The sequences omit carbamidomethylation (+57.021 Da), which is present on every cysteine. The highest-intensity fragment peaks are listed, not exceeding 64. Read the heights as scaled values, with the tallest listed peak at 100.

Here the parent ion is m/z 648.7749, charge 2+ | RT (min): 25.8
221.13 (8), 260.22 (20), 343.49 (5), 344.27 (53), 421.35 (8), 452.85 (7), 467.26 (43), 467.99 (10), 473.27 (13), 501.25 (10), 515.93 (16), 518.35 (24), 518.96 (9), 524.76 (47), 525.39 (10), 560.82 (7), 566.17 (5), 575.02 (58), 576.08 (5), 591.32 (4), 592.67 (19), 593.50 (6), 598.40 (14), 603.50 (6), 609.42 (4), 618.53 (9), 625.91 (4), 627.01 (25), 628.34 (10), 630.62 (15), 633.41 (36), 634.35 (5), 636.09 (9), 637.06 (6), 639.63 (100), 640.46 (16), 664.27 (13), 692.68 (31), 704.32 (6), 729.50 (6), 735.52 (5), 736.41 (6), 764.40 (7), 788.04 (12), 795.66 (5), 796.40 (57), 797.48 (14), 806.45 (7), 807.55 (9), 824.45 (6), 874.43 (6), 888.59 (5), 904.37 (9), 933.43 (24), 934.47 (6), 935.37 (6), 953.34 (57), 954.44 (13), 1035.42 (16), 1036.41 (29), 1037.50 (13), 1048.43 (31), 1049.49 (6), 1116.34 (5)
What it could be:
* TFDHYCEYR[+6.0201]: 0.99
Mods: a heavy SILAC label on R9 | Elemental formula: C51[13C]6H75N15O18S | Precursor error: +1.2 ppm | Explained intensity: 56% | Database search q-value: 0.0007 | Species: Mus musculus | Precursor neutral mass: 1295.535 Da
Ion assignments: 344.27 -> y2 | 473.27 -> y3 | 633.41 -> y4 | 796.40 -> y5 | 933.43 -> y6 | 467.26 -> y6^2 | 1048.43 -> y7 | 524.76 -> y7^2 | 598.40 -> y8^2 | 501.25 -> b4 | 664.27 -> b5 | 824.45 -> b6 | 953.34 -> b7 | 1116.34 -> b8 | 515.93 -> y7-H2O^2 | 806.45 -> b6-H2O | 935.37 -> b7-H2O | 221.13 -> a2 | 639.63 -> precursor-H2O^2 | 634.35 -> y4 isotope | 797.48 -> y5 isotope | 934.47 -> y6 isotope | 954.44 -> b7 isotope | 1049.49 -> y7 isotope

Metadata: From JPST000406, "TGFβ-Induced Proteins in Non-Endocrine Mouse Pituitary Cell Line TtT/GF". Sample: Mus musculus. Conditions of this sample: strain: TtT/GF; material: cultured cells; silac mix: vehicle (light) and TGFβ (heavy); fraction: fraction 8. The proteins were cleaved with trypsin. MS/MS acquired on LTQ Orbitrap. Expect fragment mass errors of up to 0.5 m/z.